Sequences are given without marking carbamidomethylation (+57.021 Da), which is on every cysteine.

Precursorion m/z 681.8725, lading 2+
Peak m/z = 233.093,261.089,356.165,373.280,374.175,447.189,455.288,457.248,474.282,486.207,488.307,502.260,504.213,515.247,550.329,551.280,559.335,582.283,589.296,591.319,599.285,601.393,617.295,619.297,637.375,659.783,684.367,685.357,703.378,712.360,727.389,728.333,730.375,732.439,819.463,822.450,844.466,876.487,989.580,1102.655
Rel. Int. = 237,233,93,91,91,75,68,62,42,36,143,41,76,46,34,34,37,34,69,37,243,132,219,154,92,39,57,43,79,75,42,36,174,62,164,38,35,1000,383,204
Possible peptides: {"EMLIGSMLDLIK": "high, 99%"}
Modified residues: none; Elemental formula: C60H107N13O18S2; Monoisotopic mass: 1361.7298 Da; Mass error: +0.4 ppm; Explained intensity: 61%; Backbone bonds with an ion: 8 of 11; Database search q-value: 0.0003; From protein: Maestro heat-like repeat-containing protein family member 2B (Mroh2b, Q7M6Y6); Residues: 776-787; Neutral mass: 1361.730 Da; Residues the ladder does not order: E1-M2, L10-K12
Labelled peaks:
373.28 y3
488.31 y4
601.39 y5
732.44 y6
819.46 y7
876.49 y8
989.58 y9
1102.66 y10
261.09 b2
374.18 b3
356.17 b3-H2O
233.09 a2
447.19 int. SMLD
455.29 int. LDLI

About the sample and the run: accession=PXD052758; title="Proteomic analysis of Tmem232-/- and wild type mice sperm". The biological material was derived from Mus musculus. Conditions of this sample: material: sperm from caudal epididymis; time: 8 weeks old; multiplexed genotypes: Tmem232 knockout and wild type. The protein sample was treated with trypsin for digestion. Source instrument: timsTOF Pro. Note that fragments of known charge are reported as if singly charged.